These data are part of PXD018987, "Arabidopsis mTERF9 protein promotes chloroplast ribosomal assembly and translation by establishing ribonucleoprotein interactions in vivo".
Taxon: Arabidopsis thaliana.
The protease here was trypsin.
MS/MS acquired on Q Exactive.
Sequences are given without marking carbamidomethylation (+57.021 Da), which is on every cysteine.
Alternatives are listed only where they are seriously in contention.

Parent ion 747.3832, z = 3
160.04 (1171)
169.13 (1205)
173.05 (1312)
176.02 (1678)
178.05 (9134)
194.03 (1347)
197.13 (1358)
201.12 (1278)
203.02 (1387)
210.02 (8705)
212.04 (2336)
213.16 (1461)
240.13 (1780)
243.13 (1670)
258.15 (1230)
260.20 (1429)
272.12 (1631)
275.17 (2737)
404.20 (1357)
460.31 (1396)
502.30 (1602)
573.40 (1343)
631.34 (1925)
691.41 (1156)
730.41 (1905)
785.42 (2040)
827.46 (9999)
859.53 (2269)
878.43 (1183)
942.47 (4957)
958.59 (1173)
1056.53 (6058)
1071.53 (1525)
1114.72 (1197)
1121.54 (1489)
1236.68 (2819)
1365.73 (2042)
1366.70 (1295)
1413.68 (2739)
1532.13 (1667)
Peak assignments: 275.17 y3 +GAK | 502.30 y5 +NI | 631.34 y6 +E | 730.41 y7 +V | 827.46 y8 +P | 942.47 y9 +D | 1071.53 y10 +E | 173.05 b2 +DG | 272.12 b3 +V | 1056.53 b10 | 1413.68 b13 +LED | 201.12 y2-NH3 | 258.15 y3-NH3 | 169.13 int PV-CO | 197.13 int PV | 243.13 int EL
Best match: DGVTVAREVELEDPVENIGAK 0.99
Molecular formula: C95H158N26O36; Error: -2.4 ppm; Intensity explained: 45%; Residues whose order the peaks leave open: D1-G2, T4-E10, N17-I18, G19-K21